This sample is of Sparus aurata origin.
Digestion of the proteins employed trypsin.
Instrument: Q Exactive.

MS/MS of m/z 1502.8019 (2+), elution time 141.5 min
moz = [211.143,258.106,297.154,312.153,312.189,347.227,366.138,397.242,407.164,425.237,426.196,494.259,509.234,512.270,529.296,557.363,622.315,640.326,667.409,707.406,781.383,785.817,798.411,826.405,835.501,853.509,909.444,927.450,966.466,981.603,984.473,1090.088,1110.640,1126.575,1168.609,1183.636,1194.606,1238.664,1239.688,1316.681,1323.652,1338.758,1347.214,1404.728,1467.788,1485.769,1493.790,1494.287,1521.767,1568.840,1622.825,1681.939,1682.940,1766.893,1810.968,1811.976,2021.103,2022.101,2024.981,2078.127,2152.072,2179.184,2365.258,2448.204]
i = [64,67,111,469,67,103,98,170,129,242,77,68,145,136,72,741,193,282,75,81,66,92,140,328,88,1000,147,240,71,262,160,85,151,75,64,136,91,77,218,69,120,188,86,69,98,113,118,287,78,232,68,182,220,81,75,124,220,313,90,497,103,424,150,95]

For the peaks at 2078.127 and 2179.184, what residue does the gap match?
The spacing comes out at 101.057. That corresponds to threonine (T), residue mass 101.048.

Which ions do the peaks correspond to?
211.143 is int PL; 297.154 is int PAQ; 312.153 is b3; 312.189 is int PLT; 347.227 is y3; 397.242 is a4; 425.237 is b4; 494.259 is b5-H2O; 512.270 is b5; 557.363 is y5; 622.315 is b6-H2O; 640.326 is b6; 667.409 is y6-H2O; 798.411 is a7; 826.405 is b7; 835.501 is y8-H2O; 853.509 is y8; 909.444 is b8-H2O; 927.450 is b8; 966.466 is b9-H2O; 981.603 is y9; 984.473 is b9; 1090.088 is y20 2+; 1110.640 is y10; 1194.606 is b11; 1239.688 is y11; 1323.652 is b12; 1338.758 is y12; 1347.214 is y24 2+; 1404.728 is y25 2+; 1467.788 is y13; 1493.790 is p-H2O 2+; 1494.287 is p-NH3 2+; 1568.840 is y14; 1681.939 is y15; 1682.940 is y15 iso1; 1810.968 is y16; 1811.976 is y16 iso1; 2021.103 is y18; 2022.101 is y18 iso1; 2078.127 is y19; 2152.072 is b19; 2179.184 is y20; 2365.258 is y21; 2448.204 is b22

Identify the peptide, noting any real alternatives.
PVDLSQWTGPLELTEVEEKPAQPLTVK
Probability correct: 99%
Not ruled out: none found

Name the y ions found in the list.
y3, y5, y8, y9, y10, y11, y12, y13, y14, y15, y16, y18, y19, y20, y21, y24 and y25.

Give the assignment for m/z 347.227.
The m/z 347.227 peak is y3, meaning the last 3 residues (TVK), charge 1+.

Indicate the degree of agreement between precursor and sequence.
Theory gives m/z 1502.7975; the error is then +2.9 ppm.